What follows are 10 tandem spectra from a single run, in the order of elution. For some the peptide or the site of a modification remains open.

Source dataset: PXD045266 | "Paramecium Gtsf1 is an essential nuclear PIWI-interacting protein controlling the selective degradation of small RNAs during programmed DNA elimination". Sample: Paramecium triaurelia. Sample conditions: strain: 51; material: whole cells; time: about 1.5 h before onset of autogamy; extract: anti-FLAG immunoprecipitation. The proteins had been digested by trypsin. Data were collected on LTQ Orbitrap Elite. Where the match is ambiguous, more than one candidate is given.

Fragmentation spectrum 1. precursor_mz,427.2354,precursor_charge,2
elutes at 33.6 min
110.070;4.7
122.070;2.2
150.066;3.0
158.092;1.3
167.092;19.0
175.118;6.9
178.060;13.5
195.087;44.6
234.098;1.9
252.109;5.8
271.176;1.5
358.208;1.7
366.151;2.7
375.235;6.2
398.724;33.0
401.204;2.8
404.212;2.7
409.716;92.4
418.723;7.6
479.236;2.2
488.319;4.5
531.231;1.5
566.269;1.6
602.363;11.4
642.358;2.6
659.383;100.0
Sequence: GHGNISIR
Reliability: high
Mods: none
Formula: C35H60N14O11
Calculated monoisotopic mass: 852.4566 Da
Explained intensity: 69%
Cleavages seen: 7 of 7
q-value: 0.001
Neutral mass: 852.456 Da
Residues whose order the peaks leave open: none
Fragment ions: 110.070: imm(H); 158.092: y1-NH3; 167.092: a2; 175.118: y1; 195.087: b2; 234.098: b3-H2O; 252.109: b3; 271.176: y2-NH3; 358.208: y3-NH3; 366.151: b4; 375.235: y3; 398.724: y7(2+); 418.723: parent-NH3(2+); 479.236: b5; 488.319: y4; 566.269: b6; 602.363: y5; 642.358: y6-NH3; 659.383: y6

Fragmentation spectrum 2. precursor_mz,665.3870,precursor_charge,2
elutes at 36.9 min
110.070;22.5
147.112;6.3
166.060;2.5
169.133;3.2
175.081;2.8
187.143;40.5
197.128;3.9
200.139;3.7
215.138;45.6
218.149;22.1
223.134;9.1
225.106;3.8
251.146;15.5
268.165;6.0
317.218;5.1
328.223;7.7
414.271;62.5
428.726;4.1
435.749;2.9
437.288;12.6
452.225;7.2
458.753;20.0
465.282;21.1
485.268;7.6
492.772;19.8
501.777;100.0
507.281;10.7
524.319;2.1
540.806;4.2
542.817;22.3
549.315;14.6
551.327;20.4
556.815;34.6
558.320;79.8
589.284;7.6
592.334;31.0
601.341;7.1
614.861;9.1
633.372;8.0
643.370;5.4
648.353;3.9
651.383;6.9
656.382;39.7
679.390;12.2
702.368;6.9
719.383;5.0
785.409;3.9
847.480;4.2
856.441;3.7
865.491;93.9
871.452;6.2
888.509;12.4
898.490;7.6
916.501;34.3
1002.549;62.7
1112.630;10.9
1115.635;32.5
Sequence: TILHSVQHPVAK
Reliability: low
Other contenders: TILHSVQHPAVK - very low
These differ by one swap of neighbours.
Neutral mass: 1328.759 Da
Fragment ions (best match): 110.070: imm(H); 147.112: y1; 187.143: a2; 197.128: b2-H2O; 200.139: y2-H2O; 215.138: b2; 218.149: y2; 268.165: int PVA; 317.218: y3; 328.223: b3; 414.271: y4; 437.288: a4; 452.225: int HSVQ; 458.753: b8(2+); 465.282: b4; 492.772: y9-H2O(2+); 501.777: y9(2+); 507.281: b9(2+); 549.315: y10-H2O(2+); 551.327: y5; 556.815: b10(2+); 558.320: y10(2+); 592.334: b11(2+); 614.861: y11(2+); 633.372: b6-H2O; 651.383: b6; 656.382: parent-H2O(2+); 679.390: y6; 847.480: y8-H2O; 865.491: y8; 888.509: a8; 898.490: b8-H2O; 916.501: b8; 1002.549: y9; 1112.630: b10; 1115.635: y10

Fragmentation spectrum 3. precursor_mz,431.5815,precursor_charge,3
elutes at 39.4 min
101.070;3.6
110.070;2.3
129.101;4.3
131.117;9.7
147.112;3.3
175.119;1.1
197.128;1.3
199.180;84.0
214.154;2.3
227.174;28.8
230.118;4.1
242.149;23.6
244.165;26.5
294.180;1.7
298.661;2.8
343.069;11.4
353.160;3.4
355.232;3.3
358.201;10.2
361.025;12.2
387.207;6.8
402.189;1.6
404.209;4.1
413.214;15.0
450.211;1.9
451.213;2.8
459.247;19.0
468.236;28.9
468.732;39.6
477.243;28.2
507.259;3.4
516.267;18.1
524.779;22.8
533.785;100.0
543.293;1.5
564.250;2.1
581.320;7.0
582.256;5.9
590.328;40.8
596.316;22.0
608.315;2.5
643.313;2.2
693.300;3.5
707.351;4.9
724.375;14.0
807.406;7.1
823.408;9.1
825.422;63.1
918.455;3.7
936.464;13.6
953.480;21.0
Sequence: LLLQTQHTNPK
Reliability: high
Mods: none
Formula: C57H97N17O17
Calculated monoisotopic mass: 1291.7248 Da
Explained intensity: 80%
Cleavages seen: 8 of 10
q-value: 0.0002
Neutral mass: 1291.723 Da
Residues whose order the peaks leave open: H7-N9
Fragment ions: 101.070: imm(Q); 110.070: imm(H); 129.101: y1-H2O; 147.112: y1; 199.180: a2; 214.154: int LQ-CO; 227.174: b2; 242.149: int LQ; 244.165: y2; 298.661: y5(2+); 355.232: int LLQ; 404.209: y7-H2O(2+); 413.214: y7(2+); 450.211: int HTNP; 468.236: y8-H2O(2+); 468.732: y8-NH3(2+); 477.243: y8(2+); 524.779: y9-H2O(2+); 533.785: y9(2+); 581.320: y10-H2O(2+); 590.328: y10(2+); 596.316: y5; 707.351: y6-NH3; 724.375: y6; 807.406: y7-H2O; 825.422: y7; 953.480: y8

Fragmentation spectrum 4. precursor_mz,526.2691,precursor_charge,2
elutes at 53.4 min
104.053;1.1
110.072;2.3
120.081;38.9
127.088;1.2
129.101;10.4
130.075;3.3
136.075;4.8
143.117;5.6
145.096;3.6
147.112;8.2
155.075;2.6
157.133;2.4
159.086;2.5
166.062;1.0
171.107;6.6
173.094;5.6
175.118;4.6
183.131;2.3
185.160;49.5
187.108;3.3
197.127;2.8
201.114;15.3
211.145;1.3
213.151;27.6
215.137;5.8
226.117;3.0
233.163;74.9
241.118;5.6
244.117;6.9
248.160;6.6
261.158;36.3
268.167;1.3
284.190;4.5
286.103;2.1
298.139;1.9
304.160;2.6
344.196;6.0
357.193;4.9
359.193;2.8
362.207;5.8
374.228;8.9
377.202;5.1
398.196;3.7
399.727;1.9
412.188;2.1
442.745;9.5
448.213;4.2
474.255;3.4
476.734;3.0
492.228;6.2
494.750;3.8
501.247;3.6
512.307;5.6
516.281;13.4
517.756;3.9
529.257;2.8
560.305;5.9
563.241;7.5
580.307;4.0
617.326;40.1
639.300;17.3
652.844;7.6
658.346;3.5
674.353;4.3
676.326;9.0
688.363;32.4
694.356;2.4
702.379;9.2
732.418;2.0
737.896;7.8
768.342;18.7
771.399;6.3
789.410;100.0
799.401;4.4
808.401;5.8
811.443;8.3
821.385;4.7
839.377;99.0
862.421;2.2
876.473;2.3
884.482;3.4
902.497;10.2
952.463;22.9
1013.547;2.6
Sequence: VLAEFDETK
Reliability: high
Mods: none
Formula: C47H74N10O17
Calculated monoisotopic mass: 1050.5233 Da
Explained intensity: 28%
Cleavages seen: 8 of 8
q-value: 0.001
Neutral mass: 1050.524 Da
Residues whose order the peaks leave open: none
Fragment ions: 120.081: imm(F); 129.101: y1-H2O; 147.112: y1; 248.160: y2; 359.193: y3-H2O; 377.202: y3; 476.734: y8(2+); 492.228: y4; 517.756: parent-NH3(2+); 560.305: b5; 639.300: y5; 768.342: y6; 839.377: y7; 952.463: y8

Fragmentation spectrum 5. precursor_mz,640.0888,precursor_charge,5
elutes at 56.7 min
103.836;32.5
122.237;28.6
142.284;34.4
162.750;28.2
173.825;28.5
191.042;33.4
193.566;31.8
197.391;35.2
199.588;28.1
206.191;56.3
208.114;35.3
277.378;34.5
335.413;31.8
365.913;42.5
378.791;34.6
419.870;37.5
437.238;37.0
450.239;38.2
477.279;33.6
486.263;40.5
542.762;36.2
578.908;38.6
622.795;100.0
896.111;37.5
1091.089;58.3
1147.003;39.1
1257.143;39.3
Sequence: unassigned
Neutral mass: 3195.408 Da

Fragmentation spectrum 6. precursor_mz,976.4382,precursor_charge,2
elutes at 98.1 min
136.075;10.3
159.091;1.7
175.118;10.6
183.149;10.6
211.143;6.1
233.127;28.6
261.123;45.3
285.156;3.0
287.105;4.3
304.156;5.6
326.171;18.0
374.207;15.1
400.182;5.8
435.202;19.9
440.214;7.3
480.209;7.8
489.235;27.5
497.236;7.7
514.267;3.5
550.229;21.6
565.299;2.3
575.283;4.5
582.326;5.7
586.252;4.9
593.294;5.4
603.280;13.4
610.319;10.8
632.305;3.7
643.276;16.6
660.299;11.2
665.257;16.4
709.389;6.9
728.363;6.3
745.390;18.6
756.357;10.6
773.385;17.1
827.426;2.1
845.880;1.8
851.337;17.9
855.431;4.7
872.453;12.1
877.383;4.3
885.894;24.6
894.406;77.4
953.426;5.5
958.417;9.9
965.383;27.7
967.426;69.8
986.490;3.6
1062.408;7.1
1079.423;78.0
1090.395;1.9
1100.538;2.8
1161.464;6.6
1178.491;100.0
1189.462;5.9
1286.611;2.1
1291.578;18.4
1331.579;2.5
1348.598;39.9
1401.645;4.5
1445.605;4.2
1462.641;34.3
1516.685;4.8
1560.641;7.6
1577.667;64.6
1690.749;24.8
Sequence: YPIDNGIVNNWDDMER isolated at M+1
Reliability: fairly high
Mods: none
Formula: C84H123N23O29S
Calculated monoisotopic mass: 1949.8578 Da
Explained intensity: 92%
Cleavages seen: 14 of 15
Neutral mass: 1950.862 Da (M+1 peak)
Residues whose order the peaks leave open: M14-E15
Fragment ions: 136.075: imm(Y); 159.091: imm(W); 175.118: y1; 183.149: int PI-CO; 211.143: int PI; 233.127: a2; 261.123: b2; 285.156: int NGI; 326.171: int PID; 374.207: b3; 400.182: int IDNG; 435.202: y3; 440.214: int PIDN; 489.235: b4; 497.236: int PIDNG; 550.229: y4; 575.283: a5; 586.252: b5-NH3; 603.280: b5; 610.319: int PIDNGI; 632.305: a6; 643.276: b6-NH3; 660.299: b6; 665.257: y5; 745.390: a7; 756.357: b7-NH3; 773.385: b7; 845.880: y14(2+); 851.337: y6; 855.431: b8-NH3; 872.453: b8; 885.894: y15-NH3(2+); 894.406: y15(2+); 965.383: y7; 967.426: parent-NH3(2+); 986.490: b9; 1079.423: y8; 1100.538: b10; 1161.464: y9-NH3; 1178.491: y9; 1286.611: b11; 1291.578: y10; 1331.579: y11-NH3; 1348.598: y11; 1401.645: b12; 1445.605: y12-NH3; 1462.641: y12; 1516.685: b13; 1560.641: y13-NH3; 1577.667: y13; 1690.749: y14

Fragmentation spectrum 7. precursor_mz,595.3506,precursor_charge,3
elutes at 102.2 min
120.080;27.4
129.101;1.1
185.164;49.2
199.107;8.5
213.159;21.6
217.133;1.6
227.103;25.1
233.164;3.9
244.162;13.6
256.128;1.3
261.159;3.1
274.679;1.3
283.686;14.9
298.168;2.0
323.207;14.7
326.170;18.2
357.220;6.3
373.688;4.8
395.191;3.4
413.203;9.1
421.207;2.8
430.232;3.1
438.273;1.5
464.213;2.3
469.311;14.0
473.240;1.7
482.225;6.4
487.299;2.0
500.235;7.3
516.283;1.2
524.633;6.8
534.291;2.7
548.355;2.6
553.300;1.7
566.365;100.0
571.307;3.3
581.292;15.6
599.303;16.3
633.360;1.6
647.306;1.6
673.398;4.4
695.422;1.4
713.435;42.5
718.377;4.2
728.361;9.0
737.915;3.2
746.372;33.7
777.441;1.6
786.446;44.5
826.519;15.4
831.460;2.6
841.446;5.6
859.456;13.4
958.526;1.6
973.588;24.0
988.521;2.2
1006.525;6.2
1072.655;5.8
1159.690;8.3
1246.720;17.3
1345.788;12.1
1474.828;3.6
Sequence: not identified
Neutral mass: 1783.030 Da

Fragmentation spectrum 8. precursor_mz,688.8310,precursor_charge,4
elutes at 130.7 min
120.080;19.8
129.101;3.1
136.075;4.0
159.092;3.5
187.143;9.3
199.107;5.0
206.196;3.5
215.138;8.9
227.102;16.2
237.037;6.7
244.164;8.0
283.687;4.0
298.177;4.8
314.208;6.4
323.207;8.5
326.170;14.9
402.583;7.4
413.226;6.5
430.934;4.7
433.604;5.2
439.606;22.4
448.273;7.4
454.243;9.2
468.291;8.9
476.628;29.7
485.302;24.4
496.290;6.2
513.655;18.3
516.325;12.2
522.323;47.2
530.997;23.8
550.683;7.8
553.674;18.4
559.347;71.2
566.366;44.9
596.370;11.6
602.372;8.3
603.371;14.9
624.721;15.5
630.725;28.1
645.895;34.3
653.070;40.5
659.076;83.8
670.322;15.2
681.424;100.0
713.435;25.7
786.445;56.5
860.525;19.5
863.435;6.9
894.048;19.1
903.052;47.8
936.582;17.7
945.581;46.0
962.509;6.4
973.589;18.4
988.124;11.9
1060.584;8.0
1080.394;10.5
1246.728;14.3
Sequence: unknown
Neutral mass: 2751.295 Da

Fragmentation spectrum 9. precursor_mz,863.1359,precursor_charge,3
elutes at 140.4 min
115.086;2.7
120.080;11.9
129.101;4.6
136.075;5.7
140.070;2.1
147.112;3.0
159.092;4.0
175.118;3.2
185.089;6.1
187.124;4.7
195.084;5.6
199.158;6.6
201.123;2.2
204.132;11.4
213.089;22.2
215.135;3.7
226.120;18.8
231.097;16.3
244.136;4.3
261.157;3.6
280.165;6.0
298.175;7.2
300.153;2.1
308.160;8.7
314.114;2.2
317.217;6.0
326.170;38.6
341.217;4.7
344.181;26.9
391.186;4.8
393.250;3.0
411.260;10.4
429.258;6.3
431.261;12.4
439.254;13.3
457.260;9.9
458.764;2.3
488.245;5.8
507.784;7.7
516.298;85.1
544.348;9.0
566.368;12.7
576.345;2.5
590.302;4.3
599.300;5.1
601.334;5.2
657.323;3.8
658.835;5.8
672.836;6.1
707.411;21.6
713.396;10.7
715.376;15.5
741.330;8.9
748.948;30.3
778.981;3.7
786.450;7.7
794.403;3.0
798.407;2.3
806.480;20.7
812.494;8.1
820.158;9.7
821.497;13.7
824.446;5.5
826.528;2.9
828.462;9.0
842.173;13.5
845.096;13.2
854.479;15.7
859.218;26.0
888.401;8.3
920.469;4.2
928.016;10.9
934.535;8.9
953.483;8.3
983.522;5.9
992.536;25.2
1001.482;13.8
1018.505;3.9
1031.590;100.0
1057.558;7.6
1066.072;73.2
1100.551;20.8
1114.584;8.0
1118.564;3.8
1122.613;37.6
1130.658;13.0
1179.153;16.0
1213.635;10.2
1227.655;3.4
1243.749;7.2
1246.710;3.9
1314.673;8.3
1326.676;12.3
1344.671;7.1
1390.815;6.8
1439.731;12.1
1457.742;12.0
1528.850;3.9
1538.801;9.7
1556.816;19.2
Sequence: ETILFENVNHFLVPQVYLNIGK
Reliability: high
Mods: none
Formula: C122H187N29O33
Calculated monoisotopic mass: 2586.3846 Da
Explained intensity: 64%
Cleavages seen: 17 of 21
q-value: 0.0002
Neutral mass: 2586.386 Da
Residues whose order the peaks leave open: E1-T2, N7-H10
Fragment ions: 120.080: imm(F); 129.101: y1-H2O; 136.075: imm(Y); 147.112: y1; 204.132: y2; 213.089: b2-H2O; 226.120: int PQ; 231.097: b2; 317.217: y3; 326.170: b3-H2O; 341.217: int LNI; 344.181: b3; 431.261: y4; 439.254: b4-H2O; 457.260: b4; 507.784: y9-NH3(2+); 516.298: y9(2+); 544.348: y5; 590.302: b10-H2O(2+); 599.300: b10(2+); 601.334: int PQVYL; 672.836: b11(2+); 707.411: y6; 715.376: b6-H2O; 806.480: y7; 928.016: y16(2+); 934.535: y8; 983.522: y17-H2O(2+); 992.536: y17(2+); 1031.590: y9; 1057.558: y18-NH3(2+); 1066.072: y18(2+); 1122.613: y19(2+); 1130.658: y10; 1179.153: y20(2+); 1243.749: y11; 1344.671: b11; 1390.815: y12; 1439.731: b12-H2O; 1457.742: b12; 1538.801: b13-H2O; 1556.816: b13

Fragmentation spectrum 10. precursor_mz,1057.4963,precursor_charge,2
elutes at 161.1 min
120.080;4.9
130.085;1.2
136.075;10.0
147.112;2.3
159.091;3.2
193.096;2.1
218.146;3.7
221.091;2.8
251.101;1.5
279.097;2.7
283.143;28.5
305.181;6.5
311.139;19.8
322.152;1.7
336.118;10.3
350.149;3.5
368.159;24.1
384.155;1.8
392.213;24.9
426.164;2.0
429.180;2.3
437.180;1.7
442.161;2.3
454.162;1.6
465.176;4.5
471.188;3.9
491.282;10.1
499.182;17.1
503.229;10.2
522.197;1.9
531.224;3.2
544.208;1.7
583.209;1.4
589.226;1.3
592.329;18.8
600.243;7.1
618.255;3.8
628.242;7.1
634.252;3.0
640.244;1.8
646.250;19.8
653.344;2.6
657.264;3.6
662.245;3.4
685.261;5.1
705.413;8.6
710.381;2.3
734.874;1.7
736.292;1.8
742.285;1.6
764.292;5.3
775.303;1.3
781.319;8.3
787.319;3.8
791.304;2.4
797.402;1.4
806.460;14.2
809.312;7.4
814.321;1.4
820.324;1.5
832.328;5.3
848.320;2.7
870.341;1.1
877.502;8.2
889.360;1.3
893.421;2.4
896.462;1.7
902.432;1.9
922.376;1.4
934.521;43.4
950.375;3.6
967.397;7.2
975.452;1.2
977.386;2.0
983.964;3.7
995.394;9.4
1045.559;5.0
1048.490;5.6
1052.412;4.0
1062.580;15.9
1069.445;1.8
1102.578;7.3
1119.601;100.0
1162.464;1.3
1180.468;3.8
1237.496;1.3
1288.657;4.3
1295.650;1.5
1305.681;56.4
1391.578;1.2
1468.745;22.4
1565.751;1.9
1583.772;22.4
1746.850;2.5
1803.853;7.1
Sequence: no confident match
Neutral mass: 2112.978 Da